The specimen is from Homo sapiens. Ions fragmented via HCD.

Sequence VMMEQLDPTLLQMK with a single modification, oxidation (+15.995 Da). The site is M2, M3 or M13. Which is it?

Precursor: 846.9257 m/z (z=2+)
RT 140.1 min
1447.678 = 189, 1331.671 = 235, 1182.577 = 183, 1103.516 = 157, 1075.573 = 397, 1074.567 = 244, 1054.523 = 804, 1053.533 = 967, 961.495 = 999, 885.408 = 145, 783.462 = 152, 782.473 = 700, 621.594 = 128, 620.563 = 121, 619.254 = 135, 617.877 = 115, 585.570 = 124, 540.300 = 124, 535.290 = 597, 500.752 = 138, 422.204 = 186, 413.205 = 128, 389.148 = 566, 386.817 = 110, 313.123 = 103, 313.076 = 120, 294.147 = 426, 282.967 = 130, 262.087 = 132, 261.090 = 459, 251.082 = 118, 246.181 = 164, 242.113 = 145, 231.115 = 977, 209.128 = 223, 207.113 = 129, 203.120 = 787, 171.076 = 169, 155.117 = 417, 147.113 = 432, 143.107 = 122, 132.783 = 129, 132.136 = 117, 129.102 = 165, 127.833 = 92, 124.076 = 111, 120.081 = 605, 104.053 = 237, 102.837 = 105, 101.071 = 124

Modified at M13: VMMEQLDPTLLQM(+15.99)K. Localization to M13 is in line with y2 at 294.147, y4 at 535.290 and y8 at 961.495; localization to M3 is not. M13, not M2, is consistent with b2 at 231.115, y4 at 535.290 and y8 at 961.495.

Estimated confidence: firm
Interpreted peaks: Q immonium = 101.071, M immonium = 104.053, y1-H2O = 129.102, y1 = 147.113, a2 = 203.120, b2 = 231.115, y2 = 294.147, int(MEQ) = 389.148, y3 = 422.204, y4 = 535.290, b5 = 619.254, y7-CH4SO = 782.473, y8 = 961.495, y11 = 1331.671